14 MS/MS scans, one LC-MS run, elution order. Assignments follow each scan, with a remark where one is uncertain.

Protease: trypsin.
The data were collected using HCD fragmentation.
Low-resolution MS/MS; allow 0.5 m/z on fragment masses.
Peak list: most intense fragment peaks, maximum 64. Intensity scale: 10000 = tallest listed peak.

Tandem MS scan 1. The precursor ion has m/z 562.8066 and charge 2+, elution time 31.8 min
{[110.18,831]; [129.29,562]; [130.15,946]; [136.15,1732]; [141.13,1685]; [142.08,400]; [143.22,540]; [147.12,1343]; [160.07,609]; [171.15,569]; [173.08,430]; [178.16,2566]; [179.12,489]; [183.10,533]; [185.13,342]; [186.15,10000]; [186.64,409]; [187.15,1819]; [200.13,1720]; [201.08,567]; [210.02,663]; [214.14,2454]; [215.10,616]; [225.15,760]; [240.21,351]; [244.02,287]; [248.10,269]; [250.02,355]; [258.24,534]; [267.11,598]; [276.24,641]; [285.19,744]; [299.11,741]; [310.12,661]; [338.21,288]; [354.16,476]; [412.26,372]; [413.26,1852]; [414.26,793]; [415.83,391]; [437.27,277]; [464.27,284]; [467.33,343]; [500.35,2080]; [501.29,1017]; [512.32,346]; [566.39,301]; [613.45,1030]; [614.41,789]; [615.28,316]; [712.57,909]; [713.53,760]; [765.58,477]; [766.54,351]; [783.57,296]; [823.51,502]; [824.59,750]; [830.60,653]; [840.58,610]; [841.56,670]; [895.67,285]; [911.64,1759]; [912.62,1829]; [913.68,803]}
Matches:
  [Carbamidomethyl]-GVAQVISHEK [70%]
Precursor neutral mass: 1123.599 Da
Annotation:
m/z 186.15: a(2)
m/z 214.14: b(2)
m/z 500.35: y(4)
m/z 413.26: y(3) or b(4)
m/z 911.64: y(8)
m/z 147.12: y(1)
m/z 613.45: y(5)
m/z 130.15: y(1)-NH3
m/z 712.57: y(6) or b(7)
m/z 110.18: imm H
m/z 285.19: b(3)
m/z 276.24: y(2)
m/z 840.58: y(7)
m/z 267.11: b(3)-H2O
m/z 258.24: y(2)-H2O
m/z 823.51: y(7)-NH3
m/z 512.32: b(5)

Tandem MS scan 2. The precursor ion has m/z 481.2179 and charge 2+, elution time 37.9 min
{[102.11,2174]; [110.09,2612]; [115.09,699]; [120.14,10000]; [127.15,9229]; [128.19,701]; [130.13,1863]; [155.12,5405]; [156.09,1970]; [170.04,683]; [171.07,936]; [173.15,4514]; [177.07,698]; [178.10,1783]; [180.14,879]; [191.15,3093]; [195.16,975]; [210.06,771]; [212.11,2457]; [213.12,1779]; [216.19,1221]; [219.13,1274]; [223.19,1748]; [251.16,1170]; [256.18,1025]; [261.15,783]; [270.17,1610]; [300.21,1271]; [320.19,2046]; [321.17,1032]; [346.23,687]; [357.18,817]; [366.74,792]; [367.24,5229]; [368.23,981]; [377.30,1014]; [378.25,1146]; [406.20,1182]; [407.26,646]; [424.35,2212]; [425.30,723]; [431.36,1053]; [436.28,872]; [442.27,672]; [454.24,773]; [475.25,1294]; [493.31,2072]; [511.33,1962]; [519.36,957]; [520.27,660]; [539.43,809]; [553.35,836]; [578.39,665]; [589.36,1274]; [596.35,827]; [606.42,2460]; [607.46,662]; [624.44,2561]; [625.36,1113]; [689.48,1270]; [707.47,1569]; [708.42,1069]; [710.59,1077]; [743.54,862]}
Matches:
  GPGPDSLM[Oxidation]AT [99%]
PTMs: oxidation on M8 | Molecular formula: C39H64N10O16S | Error: -1.0 ppm | Precursor neutral mass: 960.421 Da | Specificity: one end was not made by the enzyme
Annotation:
m/z 120.14: y(1)
m/z 127.15: a(2)
m/z 155.12: b(2)
m/z 173.15: y(2)-H2O
m/z 191.15: y(2)
m/z 624.44: b(7)
m/z 606.42: b(7)-H2O
m/z 212.11: b(3)
m/z 424.35: b(5)
m/z 102.11: y(1)-H2O
m/z 493.31: b(6)-H2O
m/z 320.19: y(3)-H2O
m/z 511.33: b(6)
m/z 406.20: b(5)-H2O
m/z 625.36: b(7) iso1
m/z 425.30: b(5) iso1
m/z 607.46: b(7)-H2O iso1

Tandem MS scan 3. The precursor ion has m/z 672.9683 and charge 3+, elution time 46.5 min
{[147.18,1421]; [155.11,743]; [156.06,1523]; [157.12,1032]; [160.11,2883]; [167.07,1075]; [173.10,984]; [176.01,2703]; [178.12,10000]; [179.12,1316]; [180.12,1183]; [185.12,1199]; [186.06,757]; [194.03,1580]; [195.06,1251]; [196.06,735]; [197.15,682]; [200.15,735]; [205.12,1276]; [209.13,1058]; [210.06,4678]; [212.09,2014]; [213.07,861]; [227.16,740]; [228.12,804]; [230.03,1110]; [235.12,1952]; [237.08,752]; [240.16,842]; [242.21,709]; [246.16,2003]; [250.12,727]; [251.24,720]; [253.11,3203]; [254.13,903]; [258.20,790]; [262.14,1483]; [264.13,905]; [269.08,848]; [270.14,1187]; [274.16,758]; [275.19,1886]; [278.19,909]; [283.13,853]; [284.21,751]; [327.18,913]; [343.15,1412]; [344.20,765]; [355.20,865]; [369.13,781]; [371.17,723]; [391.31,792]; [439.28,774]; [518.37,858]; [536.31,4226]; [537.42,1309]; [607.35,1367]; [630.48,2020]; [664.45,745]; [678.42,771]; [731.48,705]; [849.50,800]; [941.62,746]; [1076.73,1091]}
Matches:
  ETC[Carbamidomethyl]NC[Carbamidomethyl]LYNINAKPGEPH [90%]
PTMs: carbamidomethylation on C3 and carbamidomethylation on C5 | Molecular formula: C84H129N25O29S2 | Error: +0.1 ppm | Precursor neutral mass: 2015.883 Da | Specificity: one end was not made by the enzyme
Annotation:
m/z 536.31: y(5)
m/z 253.11: y(2)
m/z 235.12: y(2)-H2O
m/z 156.06: y(1)
m/z 537.42: y(5) iso1
m/z 1076.73: y(10)
m/z 849.50: y(8)
m/z 391.31: b(3)
m/z 439.28: y(4)
m/z 664.45: y(6)

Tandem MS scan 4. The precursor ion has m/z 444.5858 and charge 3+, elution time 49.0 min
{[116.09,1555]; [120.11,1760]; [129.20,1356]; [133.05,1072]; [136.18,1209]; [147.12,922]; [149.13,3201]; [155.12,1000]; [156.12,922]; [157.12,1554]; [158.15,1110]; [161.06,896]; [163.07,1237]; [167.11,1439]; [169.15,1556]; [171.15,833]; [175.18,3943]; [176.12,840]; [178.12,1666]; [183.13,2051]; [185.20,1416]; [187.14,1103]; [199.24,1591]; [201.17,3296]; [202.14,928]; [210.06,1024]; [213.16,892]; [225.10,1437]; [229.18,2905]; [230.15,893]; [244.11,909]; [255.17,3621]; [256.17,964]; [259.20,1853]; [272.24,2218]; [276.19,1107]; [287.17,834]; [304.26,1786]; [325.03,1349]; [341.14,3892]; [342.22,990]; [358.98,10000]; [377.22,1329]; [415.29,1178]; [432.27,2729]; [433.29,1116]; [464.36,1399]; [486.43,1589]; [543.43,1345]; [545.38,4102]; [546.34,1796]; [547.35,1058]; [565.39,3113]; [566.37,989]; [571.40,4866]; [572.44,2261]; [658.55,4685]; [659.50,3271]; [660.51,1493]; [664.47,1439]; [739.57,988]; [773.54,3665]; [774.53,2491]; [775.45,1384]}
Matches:
  RFPLGPVTSTTR [99%]
PTMs: none | Molecular formula: C59H98N18O17 | Error: -0.1 ppm | Precursor neutral mass: 1330.736 Da | Specificity: one end was not made by the enzyme
Annotation:
m/z 571.40: b(5)
m/z 175.18: y(1)
m/z 201.17: b(3)²⁺
m/z 565.39: y(5)
m/z 572.44: b(5) iso1
m/z 304.26: b(2)
m/z 120.11: imm F
m/z 157.12: y(1)-H2O
m/z 664.47: y(6)
m/z 464.36: y(4)
m/z 129.20: a(1)
m/z 377.22: y(3)
m/z 276.19: y(2)
m/z 566.37: y(5) iso1
m/z 287.17: b(2)-NH3

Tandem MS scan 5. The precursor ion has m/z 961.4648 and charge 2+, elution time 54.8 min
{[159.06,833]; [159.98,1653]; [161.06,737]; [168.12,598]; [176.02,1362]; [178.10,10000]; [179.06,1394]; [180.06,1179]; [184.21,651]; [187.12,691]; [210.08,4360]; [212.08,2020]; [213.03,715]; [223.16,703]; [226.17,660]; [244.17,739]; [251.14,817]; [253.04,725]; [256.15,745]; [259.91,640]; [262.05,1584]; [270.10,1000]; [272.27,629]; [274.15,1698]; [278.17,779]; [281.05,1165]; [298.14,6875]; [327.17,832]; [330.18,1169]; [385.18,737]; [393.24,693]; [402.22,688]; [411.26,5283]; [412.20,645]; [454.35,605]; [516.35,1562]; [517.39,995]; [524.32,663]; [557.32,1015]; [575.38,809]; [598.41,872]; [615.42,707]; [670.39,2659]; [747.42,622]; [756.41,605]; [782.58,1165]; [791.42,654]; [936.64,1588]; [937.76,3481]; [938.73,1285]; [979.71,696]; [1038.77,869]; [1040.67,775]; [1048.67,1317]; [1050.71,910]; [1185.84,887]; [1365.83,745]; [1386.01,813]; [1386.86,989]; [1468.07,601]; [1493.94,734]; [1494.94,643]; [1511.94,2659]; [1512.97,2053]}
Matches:
  C[Carbamidomethyl]HLPNDFTPAVHASLDK [90%]
PTMs: carbamidomethylation on C1 | Molecular formula: C84H128N24O26S | Error: -0.1 ppm | Precursor neutral mass: 1920.915 Da | Specificity: one end was not made by the enzyme
Annotation:
m/z 298.14: b(2)
m/z 411.26: b(3)
m/z 937.76: y(9)
m/z 670.39: y(6)
m/z 1511.94: y(14)
m/z 1512.97: y(14) iso1
m/z 262.05: y(2)
m/z 516.35: y(5)-NH3
m/z 938.73: y(9) iso1
m/z 270.10: a(2)
m/z 1185.84: y(11)
m/z 1038.77: y(10)
m/z 244.17: y(2)-H2O
m/z 1493.94: y(14)-H2O
m/z 393.24: b(3)-H2O
m/z 412.20: b(3) iso1
m/z 1494.94: y(14)-H2O iso1
m/z 747.42: y(14)-H2O²⁺
m/z 756.41: y(14)²⁺

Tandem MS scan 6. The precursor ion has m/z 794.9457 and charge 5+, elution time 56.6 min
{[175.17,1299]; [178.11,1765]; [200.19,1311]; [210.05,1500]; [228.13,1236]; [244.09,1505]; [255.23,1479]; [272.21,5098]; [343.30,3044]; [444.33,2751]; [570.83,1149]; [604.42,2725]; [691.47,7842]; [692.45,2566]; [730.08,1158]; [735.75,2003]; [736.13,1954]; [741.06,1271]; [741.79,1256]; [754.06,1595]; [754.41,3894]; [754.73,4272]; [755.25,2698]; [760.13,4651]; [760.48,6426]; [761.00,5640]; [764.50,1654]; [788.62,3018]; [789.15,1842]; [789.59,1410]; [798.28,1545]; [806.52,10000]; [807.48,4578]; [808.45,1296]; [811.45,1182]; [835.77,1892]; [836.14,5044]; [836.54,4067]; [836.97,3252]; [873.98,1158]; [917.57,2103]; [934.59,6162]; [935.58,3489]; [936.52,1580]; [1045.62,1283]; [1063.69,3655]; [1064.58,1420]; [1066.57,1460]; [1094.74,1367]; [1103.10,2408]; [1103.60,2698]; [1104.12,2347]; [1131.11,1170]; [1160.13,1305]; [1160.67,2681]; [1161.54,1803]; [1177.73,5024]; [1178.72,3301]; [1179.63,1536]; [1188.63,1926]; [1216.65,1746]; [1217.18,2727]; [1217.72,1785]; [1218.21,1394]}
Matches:
  MVQEQC[Carbamidomethyl]C[Carbamidomethyl]H[Carbamidomethyl]NQLEELHC[Carbamidomethyl]ATGINLANEQDSC[Carbamidomethyl]TAPR [15%]
  MVQEQC[Carbamidomethyl]C[Carbamidomethyl]HNQLEELH[Carbamidomethyl]C[Carbamidomethyl]ATGINLANEQDSC[Carbamidomethyl]TAPR [5%]
  [Carbamidomethyl]-MVQEQC[Carbamidomethyl]C[Carbamidomethyl]HNQLEELHC[Carbamidomethyl]ATGINLANEQDSC[Carbamidomethyl]TAPR [5%]
The peaks do not settle the modification site.
Precursor neutral mass: 3969.692 Da
Annotation, taking the likeliest candidate:
m/z 806.52: y(7)
m/z 691.47: y(6)
m/z 934.59: y(8)
m/z 272.21: y(2)
m/z 1177.73: y(10)
m/z 807.48: y(7) iso1
m/z 1063.69: y(9)
m/z 935.58: y(8) iso1
m/z 1178.72: y(10) iso1
m/z 343.30: y(3)
m/z 444.33: y(4)
m/z 604.42: y(5)
m/z 1160.67: y(10)-NH3
m/z 692.45: y(6) iso1
m/z 917.57: y(8)-NH3
m/z 1161.54: y(10)-NH3 iso1
m/z 1216.65: a(9)
m/z 255.23: y(2)-NH3
m/z 1064.58: y(9) iso1
m/z 175.17: y(1)
m/z 1045.62: y(9)-H2O
m/z 873.98: y(16)²⁺

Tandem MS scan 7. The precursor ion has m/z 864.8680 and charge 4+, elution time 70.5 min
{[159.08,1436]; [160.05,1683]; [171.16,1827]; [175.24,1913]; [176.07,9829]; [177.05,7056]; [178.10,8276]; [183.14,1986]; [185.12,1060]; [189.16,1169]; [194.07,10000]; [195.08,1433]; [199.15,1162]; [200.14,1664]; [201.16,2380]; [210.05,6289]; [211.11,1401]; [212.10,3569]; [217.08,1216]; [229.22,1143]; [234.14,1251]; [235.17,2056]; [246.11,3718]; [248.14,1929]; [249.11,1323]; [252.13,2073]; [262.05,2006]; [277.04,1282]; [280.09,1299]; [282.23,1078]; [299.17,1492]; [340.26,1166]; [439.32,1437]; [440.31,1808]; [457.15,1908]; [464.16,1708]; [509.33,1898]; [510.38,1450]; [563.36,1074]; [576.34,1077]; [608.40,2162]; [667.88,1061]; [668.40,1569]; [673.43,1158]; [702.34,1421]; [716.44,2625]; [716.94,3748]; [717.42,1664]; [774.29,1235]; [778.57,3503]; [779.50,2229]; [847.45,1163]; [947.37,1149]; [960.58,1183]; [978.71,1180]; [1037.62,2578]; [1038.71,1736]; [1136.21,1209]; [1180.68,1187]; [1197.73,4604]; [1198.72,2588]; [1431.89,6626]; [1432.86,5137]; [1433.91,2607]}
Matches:
  EVEC[Carbamidomethyl]TTYSEIC[Carbamidomethyl]TM[Oxidation]EYIPHC[Carbamidomethyl]GSDGIVYGNR [90%]
PTMs: carbamidomethylation on C4, carbamidomethylation on C11, oxidation on M13 and carbamidomethylation on C19 | Molecular formula: C144H218N38O53S4 | Error: +0.4 ppm | Precursor neutral mass: 3455.443 Da
Annotation:
m/z 1431.89: y(13)
m/z 1432.86: y(13) iso1
m/z 1197.73: y(11)
m/z 778.57: y(7)
m/z 716.44: y(13)²⁺
m/z 1198.72: y(11) iso1
m/z 1037.62: y(10)
m/z 201.16: a(2)
m/z 779.50: y(7) iso1
m/z 608.40: y(5)
m/z 175.24: y(1)
m/z 509.33: y(4)
m/z 1038.71: y(10) iso1
m/z 702.34: b(6)-H2O
m/z 340.26: b(3)-H2O
m/z 229.22: b(2)
m/z 667.88: y(12)²⁺

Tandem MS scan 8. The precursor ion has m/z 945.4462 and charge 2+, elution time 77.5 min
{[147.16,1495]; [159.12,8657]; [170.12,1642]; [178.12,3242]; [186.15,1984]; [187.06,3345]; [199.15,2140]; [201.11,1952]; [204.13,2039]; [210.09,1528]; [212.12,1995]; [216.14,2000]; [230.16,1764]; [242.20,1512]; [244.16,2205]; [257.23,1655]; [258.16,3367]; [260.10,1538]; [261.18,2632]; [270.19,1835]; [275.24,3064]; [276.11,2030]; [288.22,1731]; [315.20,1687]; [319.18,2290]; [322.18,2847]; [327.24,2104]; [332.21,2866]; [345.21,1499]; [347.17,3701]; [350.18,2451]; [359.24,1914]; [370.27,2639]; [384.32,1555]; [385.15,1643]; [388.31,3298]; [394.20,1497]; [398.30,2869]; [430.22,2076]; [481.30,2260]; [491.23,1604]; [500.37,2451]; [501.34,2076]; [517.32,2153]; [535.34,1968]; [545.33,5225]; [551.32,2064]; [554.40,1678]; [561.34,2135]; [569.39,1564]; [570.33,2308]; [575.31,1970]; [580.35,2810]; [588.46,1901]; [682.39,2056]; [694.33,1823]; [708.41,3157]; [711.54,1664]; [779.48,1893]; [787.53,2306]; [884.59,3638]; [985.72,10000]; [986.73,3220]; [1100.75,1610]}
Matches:
  WC[Carbamidomethyl]ENSLDPGGWTVIQK [90%]
PTMs: carbamidomethylation on C2 | Molecular formula: C84H124N22O26S | Error: +0.0 ppm | Precursor neutral mass: 1888.878 Da | Specificity: one end was not made by the enzyme
Annotation:
m/z 985.72: y(9)
m/z 347.17: b(2)
m/z 258.16: y(2)-NH3
m/z 388.31: y(3)
m/z 986.73: y(9) iso1
m/z 275.24: y(2)
m/z 370.27: y(3)-H2O
m/z 570.33: y(5)-H2O
m/z 319.18: a(2)
m/z 588.46: y(5)
m/z 257.23: y(2)-H2O
m/z 1100.75: y(10)
m/z 147.16: y(1)

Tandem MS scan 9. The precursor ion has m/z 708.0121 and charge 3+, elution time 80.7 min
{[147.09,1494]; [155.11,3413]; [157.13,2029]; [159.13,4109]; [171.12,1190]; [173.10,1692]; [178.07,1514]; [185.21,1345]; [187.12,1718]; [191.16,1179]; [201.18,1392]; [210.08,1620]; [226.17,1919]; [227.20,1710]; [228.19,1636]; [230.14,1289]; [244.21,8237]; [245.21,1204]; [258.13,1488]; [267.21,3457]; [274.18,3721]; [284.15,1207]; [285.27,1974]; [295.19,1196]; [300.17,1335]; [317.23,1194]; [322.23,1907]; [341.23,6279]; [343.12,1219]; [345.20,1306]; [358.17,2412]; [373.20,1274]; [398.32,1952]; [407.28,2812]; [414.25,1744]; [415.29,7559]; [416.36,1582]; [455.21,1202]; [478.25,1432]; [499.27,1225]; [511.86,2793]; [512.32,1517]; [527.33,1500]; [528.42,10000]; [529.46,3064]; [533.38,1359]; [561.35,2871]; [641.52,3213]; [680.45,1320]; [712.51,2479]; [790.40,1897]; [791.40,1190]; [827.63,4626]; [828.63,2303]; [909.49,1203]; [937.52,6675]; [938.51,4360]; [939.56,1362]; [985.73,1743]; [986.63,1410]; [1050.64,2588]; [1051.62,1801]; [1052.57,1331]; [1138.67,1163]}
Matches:
  FFEH[Carbamidomethyl]FGDLSSADAILGNPK [30%]
  FFEHFGD[Carbamidomethyl]LSSADAILGNPK [30%]
  FFE[Carbamidomethyl]HFGDLSSADAILGNPK [10%]
The peaks do not settle the modification site.
Precursor neutral mass: 2121.014 Da
Annotation, taking the likeliest candidate:
m/z 528.42: y(5)
m/z 244.21: y(2)
m/z 415.29: y(4)
m/z 937.52: b(7)
m/z 341.23: y(3)-NH3
m/z 827.63: y(8)
m/z 938.51: b(7) iso1
m/z 267.21: a(2)
m/z 641.52: y(6)
m/z 529.46: y(5) iso1
m/z 1050.64: b(8)
m/z 712.51: y(7)
m/z 358.17: y(3)
m/z 828.63: y(8) iso1
m/z 398.32: y(4)-NH3
m/z 1051.62: b(8) iso1
m/z 985.73: y(10)
m/z 416.36: y(4) iso1
m/z 147.09: y(1)
m/z 909.49: a(7)
m/z 295.19: b(2)

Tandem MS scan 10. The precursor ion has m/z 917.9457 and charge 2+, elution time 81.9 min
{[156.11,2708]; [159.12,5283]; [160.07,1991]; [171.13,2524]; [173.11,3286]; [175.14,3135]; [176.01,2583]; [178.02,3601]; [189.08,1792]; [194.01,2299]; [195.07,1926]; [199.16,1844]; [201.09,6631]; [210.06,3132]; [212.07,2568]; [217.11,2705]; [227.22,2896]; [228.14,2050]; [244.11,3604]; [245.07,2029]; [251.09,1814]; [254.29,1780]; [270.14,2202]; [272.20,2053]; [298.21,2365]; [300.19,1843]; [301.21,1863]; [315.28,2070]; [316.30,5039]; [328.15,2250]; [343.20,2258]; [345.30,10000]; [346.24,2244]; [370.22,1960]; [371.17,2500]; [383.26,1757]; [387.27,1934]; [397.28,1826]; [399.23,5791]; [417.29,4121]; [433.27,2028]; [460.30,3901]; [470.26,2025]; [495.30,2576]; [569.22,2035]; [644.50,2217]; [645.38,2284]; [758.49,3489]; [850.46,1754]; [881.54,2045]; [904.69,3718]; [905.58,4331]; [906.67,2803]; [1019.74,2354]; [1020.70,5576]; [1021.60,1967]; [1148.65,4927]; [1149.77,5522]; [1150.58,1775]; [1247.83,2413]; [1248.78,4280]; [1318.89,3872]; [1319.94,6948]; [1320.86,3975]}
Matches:
  AEDTVAVEDFLGQN[Deamidated]GLR [95%]
PTMs: deamidation on N14 | Molecular formula: C78H123N21O30 | Error: +1.3 ppm | Precursor neutral mass: 1833.877 Da
Annotation:
m/z 345.30: y(3)
m/z 1319.94: y(12)
m/z 201.09: b(2)
m/z 399.23: b(4)-H2O
m/z 1020.70: y(9)
m/z 1149.77: y(10)
m/z 316.30: b(3)
m/z 905.58: y(8)
m/z 1248.78: y(11)
m/z 417.29: b(4)
m/z 1320.86: y(12) iso1
m/z 460.30: y(4)
m/z 758.49: y(7)
m/z 173.11: a(2)
m/z 175.14: y(1)
m/z 906.67: y(8) iso1
m/z 1247.83: b(12)
m/z 298.21: b(3)-H2O
m/z 645.38: y(6)
m/z 569.22: b(6)-H2O
m/z 1021.60: y(9) iso1
m/z 1150.58: y(10) iso1

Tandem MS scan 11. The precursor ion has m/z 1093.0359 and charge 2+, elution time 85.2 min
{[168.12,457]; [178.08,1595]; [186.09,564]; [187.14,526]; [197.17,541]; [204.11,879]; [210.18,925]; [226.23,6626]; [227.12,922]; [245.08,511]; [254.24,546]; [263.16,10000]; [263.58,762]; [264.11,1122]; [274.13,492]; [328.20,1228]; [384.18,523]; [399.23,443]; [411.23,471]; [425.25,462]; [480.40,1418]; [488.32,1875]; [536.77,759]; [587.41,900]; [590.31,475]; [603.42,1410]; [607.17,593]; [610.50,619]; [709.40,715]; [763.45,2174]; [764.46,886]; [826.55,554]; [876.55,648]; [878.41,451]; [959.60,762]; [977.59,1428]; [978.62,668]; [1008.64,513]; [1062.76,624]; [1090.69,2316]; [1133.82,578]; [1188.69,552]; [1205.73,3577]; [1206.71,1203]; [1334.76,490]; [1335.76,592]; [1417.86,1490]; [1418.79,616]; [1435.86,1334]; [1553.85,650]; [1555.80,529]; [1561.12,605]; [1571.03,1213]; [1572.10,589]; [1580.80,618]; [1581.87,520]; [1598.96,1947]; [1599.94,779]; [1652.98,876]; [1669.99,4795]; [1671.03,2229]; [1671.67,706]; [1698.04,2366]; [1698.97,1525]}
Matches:
  RPC[Carbamidomethyl]FSDLTLDETYVPKPF [99%]
PTMs: carbamidomethylation on C3 | Molecular formula: C100H149N23O30S | Error: +0.5 ppm | Precursor neutral mass: 2184.057 Da | Specificity: one end was not made by the enzyme
Annotation:
m/z 263.16: y(2)
m/z 226.23: a(2)
m/z 1669.99: a(14)
m/z 1205.73: b(10)
m/z 1698.04: b(14)
m/z 1090.69: b(9)
m/z 763.45: b(6)
m/z 1598.96: b(13)
m/z 488.32: y(4)
m/z 1698.97: b(14) iso1
m/z 1417.86: b(12)-H2O
m/z 977.59: b(8)
m/z 603.42: b(10)²⁺
m/z 1435.86: b(12)
m/z 1206.71: b(10) iso1
m/z 587.41: y(5)
m/z 764.46: b(6) iso1
m/z 1599.94: b(13) iso1
m/z 959.60: b(8)-H2O
m/z 978.62: b(8) iso1
m/z 876.55: b(7)
m/z 1062.76: a(9)
m/z 1580.80: b(13)-H2O
m/z 1188.69: b(10)-NH3
m/z 254.24: b(2)
m/z 1334.76: b(11)

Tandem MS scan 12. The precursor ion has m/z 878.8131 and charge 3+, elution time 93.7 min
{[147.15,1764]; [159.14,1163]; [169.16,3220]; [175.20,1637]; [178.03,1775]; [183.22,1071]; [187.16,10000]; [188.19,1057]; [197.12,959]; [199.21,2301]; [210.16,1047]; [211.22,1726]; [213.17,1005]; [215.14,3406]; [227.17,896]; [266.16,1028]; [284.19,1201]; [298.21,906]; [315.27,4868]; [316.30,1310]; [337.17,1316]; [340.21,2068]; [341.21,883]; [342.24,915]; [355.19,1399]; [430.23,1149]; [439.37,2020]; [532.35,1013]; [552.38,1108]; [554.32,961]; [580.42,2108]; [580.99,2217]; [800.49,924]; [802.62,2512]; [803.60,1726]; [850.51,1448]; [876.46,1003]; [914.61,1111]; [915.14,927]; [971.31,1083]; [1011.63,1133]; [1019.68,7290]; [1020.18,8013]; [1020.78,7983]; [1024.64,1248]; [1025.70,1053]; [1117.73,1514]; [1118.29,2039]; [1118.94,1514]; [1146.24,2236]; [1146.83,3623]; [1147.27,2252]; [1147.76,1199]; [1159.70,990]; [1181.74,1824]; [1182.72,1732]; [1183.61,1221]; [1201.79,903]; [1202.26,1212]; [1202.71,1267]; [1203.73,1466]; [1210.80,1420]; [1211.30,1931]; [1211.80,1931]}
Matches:
  VLGGATLYGISNVWEESIIRTLSR [60%]
  LPSQAGAAAALGRGSALGGNLNRTPTGR [15%]
More than one sequence is compatible with the scan.
Precursor neutral mass: 2633.417 Da
Annotation, taking the likeliest candidate:
m/z 1146.83: b(12)
m/z 1211.80: y(22)²⁺
m/z 175.20: y(1)
m/z 1203.73: y(10)
m/z 159.14: imm W
m/z 213.17: b(2)

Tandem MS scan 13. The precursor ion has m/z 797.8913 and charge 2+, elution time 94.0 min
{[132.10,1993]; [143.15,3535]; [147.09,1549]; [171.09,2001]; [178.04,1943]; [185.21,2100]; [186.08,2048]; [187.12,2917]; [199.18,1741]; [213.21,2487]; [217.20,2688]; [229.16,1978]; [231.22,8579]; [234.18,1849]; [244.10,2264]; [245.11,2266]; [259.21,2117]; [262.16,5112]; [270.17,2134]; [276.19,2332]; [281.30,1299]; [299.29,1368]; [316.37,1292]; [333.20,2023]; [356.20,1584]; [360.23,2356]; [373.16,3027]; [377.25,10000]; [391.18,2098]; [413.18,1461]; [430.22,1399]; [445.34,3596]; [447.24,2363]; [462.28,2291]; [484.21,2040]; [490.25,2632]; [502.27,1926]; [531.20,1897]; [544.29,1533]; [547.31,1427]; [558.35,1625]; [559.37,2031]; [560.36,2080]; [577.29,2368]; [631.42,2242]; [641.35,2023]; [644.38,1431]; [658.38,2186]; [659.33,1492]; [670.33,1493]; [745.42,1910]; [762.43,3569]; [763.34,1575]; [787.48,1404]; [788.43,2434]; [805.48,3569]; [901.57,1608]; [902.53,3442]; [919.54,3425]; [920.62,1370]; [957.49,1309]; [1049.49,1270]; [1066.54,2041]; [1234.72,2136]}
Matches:
  FNDLGEENFQGLVL [99%]
PTMs: none | Molecular formula: C72H107N17O24 | Error: +0.4 ppm | Precursor neutral mass: 1593.768 Da | Specificity: one end was not made by the enzyme
Annotation:
m/z 377.25: b(3)
m/z 231.22: y(2)
m/z 262.16: b(2)
m/z 805.48: b(7)
m/z 919.54: y(8)
m/z 490.25: b(4)
m/z 213.21: y(2)-H2O
m/z 360.23: b(3)-NH3
m/z 462.28: a(4)
m/z 245.11: b(2)-NH3
m/z 244.10: b(2)-H2O
m/z 658.38: b(6)-H2O or y(6)-H2O
m/z 1066.54: b(9)
m/z 132.10: y(1)
m/z 234.18: a(2)
m/z 547.31: b(5)
m/z 920.62: y(8) iso1
m/z 1049.49: b(9)-NH3

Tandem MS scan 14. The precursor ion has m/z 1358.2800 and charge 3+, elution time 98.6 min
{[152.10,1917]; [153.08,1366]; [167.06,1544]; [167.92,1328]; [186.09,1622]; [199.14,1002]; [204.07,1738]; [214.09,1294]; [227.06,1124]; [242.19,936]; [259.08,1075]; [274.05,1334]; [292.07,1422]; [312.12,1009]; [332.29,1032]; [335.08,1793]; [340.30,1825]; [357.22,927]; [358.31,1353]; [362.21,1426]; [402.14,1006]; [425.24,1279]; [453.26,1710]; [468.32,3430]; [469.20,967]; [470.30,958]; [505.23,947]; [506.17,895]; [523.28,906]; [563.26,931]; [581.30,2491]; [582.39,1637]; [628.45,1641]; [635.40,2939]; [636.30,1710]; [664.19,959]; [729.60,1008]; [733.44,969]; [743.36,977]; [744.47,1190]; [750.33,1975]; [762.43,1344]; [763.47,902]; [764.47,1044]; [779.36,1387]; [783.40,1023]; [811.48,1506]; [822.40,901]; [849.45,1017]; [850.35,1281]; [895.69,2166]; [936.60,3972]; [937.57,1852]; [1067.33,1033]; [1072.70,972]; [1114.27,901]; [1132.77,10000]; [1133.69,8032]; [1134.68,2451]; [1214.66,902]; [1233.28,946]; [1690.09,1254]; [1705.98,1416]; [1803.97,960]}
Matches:
  EEVLQYC[Carbamidomethyl]QEMYPELQITNVMEANQPVSVDNWC[Carbamidomethyl]R [90%]
PTMs: carbamidomethylation on C7 and carbamidomethylation on C32 | Molecular formula: C174H266N46O59S4 | Error: +1.7 ppm | Precursor neutral mass: 4071.818 Da
Annotation:
m/z 1132.77: y(9)
m/z 1133.69: y(9) iso1
m/z 936.60: y(7)
m/z 635.40: y(4)
m/z 750.33: y(5)
m/z 937.57: y(7) iso1
m/z 340.30: b(3)-H2O
m/z 335.08: y(2)
m/z 1705.98: y(14)
m/z 358.31: b(3)
m/z 762.43: b(6)
m/z 425.24: y(6)²⁺
m/z 744.47: b(6)-H2O
m/z 259.08: b(2)
m/z 1067.33: y(18)²⁺
m/z 849.45: y(6)
m/z 733.44: y(5)-NH3